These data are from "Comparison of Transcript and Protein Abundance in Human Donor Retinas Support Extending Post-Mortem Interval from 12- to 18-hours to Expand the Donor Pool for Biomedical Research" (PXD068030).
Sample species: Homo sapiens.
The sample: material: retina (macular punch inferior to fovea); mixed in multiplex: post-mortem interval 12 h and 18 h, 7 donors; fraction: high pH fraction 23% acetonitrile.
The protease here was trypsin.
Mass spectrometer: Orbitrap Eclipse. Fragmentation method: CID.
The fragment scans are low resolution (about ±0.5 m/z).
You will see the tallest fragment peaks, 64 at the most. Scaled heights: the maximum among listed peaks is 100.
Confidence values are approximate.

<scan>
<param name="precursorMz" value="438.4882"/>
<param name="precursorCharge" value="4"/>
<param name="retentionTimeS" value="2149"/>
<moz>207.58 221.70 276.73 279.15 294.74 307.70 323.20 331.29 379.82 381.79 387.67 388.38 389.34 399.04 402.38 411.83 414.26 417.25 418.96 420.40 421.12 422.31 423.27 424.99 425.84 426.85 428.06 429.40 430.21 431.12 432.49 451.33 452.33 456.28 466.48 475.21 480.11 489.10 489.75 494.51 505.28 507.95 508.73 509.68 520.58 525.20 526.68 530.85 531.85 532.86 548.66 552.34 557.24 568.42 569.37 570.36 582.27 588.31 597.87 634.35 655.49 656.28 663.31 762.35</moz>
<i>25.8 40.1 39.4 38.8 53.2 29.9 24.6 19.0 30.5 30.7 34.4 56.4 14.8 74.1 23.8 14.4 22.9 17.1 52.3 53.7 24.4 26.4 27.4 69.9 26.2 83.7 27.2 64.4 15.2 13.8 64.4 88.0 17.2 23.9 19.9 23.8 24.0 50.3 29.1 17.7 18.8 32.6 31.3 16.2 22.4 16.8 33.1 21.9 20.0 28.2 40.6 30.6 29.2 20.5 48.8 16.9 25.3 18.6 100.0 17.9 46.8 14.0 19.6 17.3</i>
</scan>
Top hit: (tmtpro)-HN(deam)GPEHWHK(tmtpro)
Match confidence: 99%
Next best: none close
Calculated monoisotopic mass: 1749.9196 Da
Precursor mass error: +2.3 ppm
Bond coverage: 7 of 8
Precursor neutral mass: 1749.924 Da
Order not fixed by the main ion series: P4-E5
Annotation: 221.70 -> b1^2; 279.15 -> b2^2; 307.70 -> b3^2; 399.04 -> y7^3; 414.26 -> a1; 451.33 -> y1; 452.33 -> y1 isotope; 456.28 -> y4^2; 489.10 -> b6^2; 557.24 -> b2; 569.37 -> y6^2; 582.27 -> b7^2; 588.31 -> y2; 597.87 -> y7^2; 655.49 -> y8^2